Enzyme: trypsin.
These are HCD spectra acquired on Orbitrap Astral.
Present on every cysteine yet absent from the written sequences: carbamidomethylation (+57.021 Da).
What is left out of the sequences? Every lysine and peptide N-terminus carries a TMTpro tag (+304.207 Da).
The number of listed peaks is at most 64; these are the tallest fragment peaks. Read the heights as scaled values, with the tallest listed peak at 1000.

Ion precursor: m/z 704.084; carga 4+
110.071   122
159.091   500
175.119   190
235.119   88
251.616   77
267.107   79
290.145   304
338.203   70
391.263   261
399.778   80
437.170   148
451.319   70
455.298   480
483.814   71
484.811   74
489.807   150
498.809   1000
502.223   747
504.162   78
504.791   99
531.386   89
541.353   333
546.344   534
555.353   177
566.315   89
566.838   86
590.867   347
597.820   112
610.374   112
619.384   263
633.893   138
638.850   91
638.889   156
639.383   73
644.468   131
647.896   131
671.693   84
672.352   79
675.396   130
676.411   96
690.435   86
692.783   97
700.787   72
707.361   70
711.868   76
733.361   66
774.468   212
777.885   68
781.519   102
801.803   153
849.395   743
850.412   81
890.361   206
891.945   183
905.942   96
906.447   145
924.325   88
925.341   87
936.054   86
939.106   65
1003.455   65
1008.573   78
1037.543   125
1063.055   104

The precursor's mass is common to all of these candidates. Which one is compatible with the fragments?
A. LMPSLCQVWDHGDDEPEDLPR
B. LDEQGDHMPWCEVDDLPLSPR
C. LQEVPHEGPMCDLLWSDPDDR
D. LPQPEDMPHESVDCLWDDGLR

Best fit: C
The b and y ions that match come to 1 for A, 1 for B, 14 for C and 1 for D.

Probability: 0.99
Labelled peaks: 175.119 is y1, 290.145 is y2, 502.223 is y4, 251.616 is y4(2+), 890.361 is y7, 1003.455 is y8, 675.396 is b3, 774.468 is b4, 1008.573 is b6, 504.791 is b6(2+), 597.820 is b8(2+), 711.868 is b10(2+), 849.395 is b12(2+), 905.942 is b13(2+), 437.170 is y7-17(2+), 110.071 is imm H, 159.091 is imm W, 906.447 is b13(2+)+i